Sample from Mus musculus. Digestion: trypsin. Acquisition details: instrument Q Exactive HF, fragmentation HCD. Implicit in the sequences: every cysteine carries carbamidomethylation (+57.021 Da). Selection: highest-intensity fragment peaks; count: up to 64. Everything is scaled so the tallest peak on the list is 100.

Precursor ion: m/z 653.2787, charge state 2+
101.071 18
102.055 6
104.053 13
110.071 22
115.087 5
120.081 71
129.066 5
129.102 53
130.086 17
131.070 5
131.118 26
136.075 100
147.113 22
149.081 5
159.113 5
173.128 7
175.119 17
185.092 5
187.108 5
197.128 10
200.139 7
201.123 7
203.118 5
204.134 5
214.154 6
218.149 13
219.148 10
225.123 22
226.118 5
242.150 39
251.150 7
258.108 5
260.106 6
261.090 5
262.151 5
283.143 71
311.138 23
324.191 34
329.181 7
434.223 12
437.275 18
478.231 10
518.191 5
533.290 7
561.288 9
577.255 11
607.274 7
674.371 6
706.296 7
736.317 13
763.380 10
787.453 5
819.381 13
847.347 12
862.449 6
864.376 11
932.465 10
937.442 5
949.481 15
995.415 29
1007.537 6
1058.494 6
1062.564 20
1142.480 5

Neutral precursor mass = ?
1304.543 Da, found by subtracting 1.00728 from the m/z and multiplying the difference by 2.

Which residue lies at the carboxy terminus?
Lysine [K].

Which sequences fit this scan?
YFMQEEMEAK (high)

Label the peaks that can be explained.
y1 +K at 147.113, y2 +A at 218.149, y4 +ME at 478.231, y5 +E at 607.274, y6 +E at 736.317, y7 +Q at 864.376, y8 +M at 995.415, y9 +F at 1142.480, b2 +YF at 311.138, y1-H2O at 129.102, y1-NH3 at 130.086, y2-H2O at 200.139, y2-NH3 at 201.123, y3-H2O at 329.181, y7-NH3 at 847.347, a2 at 283.143, internal QE at 258.108, internal MQ at 260.106, internal EM at 261.090, internal MQEE at 518.191, Q immonium at 101.071, E immonium at 102.055, M immonium at 104.053, F immonium at 120.081, Y immonium at 136.075
Likely co-fragmented peptide: LQLSVTEVGTEK [z=2] - b2 at 242.150, y4 at 434.223, y5 at 533.290, y7 at 763.380, y8 at 862.449, y9 at 949.481, y10 at 1062.564